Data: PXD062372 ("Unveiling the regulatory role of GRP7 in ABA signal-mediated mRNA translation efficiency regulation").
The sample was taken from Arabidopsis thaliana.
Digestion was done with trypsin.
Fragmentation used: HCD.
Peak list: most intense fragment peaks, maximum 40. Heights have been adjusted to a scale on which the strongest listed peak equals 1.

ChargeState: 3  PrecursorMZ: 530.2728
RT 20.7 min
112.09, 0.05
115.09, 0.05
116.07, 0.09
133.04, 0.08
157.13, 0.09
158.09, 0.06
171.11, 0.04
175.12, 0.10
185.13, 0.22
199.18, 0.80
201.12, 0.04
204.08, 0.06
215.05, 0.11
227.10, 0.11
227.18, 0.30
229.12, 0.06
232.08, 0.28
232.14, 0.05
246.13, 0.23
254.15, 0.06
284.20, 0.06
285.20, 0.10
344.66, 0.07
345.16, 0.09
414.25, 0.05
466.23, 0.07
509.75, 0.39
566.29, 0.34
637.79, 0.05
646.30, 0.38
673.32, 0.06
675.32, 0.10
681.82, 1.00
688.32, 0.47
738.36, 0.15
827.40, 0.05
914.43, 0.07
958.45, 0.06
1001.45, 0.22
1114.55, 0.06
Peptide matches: {"LLAC[+57.0215]ISSRPGQC[+71.0371]GR": "70%"}
Ion assignments: 112.09 = immonium R-17; 133.04 = immonium C(cam); 157.13 = int(LA-28); 158.09 = y1-17; 175.12 = y1; 185.13 = int(LA); 199.18 = a2; 201.12 = int(IS); 204.08 = int(AC[+57.0215]-28); 227.18 = b2; 232.08 = int(AC[+57.0215]); 232.14 = y2; 344.66 = y6(2+); 345.16 = int(LAC[+57.0215]); 466.23 = y8(2+); 509.75 = y9(2+); 566.29 = y10(2+); 637.79 = y11-17(2+); 646.30 = y11(2+); 681.82 = y12(2+); 688.32 = y6; 738.36 = y13(2+); 827.40 = y7-17; 914.43 = y8-17; 1001.45 = y9-17; 1114.55 = y10-17